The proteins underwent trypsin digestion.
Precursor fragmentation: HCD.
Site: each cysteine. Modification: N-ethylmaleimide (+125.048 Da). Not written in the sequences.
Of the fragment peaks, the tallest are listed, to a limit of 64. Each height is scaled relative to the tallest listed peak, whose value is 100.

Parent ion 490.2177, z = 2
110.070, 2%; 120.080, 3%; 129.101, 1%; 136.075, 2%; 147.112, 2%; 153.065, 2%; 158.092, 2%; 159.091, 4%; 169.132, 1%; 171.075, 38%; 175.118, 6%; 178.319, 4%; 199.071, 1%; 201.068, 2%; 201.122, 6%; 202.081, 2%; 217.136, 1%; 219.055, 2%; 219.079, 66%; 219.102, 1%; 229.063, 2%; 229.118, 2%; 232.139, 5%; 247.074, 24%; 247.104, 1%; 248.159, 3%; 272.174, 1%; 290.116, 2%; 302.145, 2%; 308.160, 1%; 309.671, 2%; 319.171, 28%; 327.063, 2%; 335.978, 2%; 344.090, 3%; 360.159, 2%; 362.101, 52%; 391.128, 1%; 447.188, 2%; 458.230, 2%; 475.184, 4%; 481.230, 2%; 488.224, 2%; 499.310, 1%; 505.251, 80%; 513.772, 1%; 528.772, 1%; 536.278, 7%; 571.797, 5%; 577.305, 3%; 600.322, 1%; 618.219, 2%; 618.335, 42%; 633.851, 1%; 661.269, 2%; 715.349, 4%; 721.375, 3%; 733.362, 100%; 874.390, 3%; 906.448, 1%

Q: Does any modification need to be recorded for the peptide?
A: The answer is no.

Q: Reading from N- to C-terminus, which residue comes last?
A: R = arginine.

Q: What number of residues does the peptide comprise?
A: A total of 8 residues.

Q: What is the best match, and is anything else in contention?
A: DMDLWSGR, confident, 99%

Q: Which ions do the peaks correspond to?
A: y1 +R = 175.118; y2 +G = 232.139; y3 +S = 319.171; y4 +W = 505.251; y5 +L = 618.335; y5(2+) = 309.671; y6 +D = 733.362; b2 +DM = 247.074; b3 +D = 362.101; b4 +L = 475.184; b5 +W = 661.269; y1-17 = 158.092; y3-17 = 302.145; y4-17 = 488.224; y5-18 = 600.322; y6-18 = 715.349; b2-18 = 229.063; b3-18 = 344.090; a2 = 219.079; a4 = 447.188; int DL-28 = 201.122; int DL = 229.118; int MDL = 360.159; Imm-W = 159.091

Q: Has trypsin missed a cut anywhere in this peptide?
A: None.

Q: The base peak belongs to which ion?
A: m/z 733.362 is identified as y6, representing the last 6 residues (DLWSGR), charge 1+.